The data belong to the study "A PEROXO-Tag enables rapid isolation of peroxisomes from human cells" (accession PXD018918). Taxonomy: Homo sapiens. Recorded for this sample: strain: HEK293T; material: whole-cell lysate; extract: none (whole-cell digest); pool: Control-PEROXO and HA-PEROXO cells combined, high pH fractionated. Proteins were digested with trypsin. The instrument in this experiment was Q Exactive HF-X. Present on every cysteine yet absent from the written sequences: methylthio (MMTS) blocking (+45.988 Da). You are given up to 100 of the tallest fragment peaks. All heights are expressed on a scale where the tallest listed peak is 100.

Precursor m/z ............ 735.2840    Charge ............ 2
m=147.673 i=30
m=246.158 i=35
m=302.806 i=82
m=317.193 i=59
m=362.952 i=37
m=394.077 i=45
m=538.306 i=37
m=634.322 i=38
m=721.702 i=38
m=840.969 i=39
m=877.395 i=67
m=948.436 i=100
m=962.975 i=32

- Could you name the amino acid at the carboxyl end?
  It is arginine (R).

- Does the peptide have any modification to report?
  None to report.

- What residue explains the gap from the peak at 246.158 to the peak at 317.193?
  Between the peaks lies a gap of 71.035, matching alanine (A), for which the residue mass is 71.037.

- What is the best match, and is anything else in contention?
  DCEQAENWMAAR
Probability correct: 99%

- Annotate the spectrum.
  - 246.16: y_2+
- 317.19: y_3+
- 394.08: b_3+
- 634.32: y_5+
- 877.40: y_7+
- 948.44: y_8+

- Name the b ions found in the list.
  b3.

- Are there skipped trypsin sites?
  No, none.

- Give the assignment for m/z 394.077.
  Ion b_3+ is the peak at m/z 394.077: the first 3 residues (DCE), charge 1+.